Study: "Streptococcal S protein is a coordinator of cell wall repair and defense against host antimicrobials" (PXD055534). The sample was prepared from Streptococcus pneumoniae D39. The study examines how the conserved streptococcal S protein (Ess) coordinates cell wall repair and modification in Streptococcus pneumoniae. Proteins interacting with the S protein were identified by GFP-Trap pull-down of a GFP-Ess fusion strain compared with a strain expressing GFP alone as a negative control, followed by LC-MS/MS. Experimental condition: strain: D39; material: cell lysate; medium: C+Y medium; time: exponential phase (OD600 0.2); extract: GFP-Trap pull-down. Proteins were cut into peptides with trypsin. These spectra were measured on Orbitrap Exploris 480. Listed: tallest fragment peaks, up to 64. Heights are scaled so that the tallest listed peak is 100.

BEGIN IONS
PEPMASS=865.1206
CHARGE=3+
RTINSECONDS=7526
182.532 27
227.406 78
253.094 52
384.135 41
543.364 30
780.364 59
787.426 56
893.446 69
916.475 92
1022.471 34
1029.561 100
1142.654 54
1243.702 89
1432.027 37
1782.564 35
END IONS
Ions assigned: {"y(5)": 543.364, "b(7)": 780.364, "y(7)": 787.426, "b(8)": 893.446, "y(8)": 916.475, "b(9)": 1022.471, "y(9)": 1029.561, "y(10)": 1142.654, "y(11)": 1243.702}
Candidate peptides:
- ASHQIDQIESQITLIEEDIAAIR (0.90)
Elemental formula: C111H185N31O40; Calculated monoisotopic mass: 2592.3395 Da; Mass error: +0.2 ppm; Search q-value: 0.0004; Precursor neutral mass: 2592.340 Da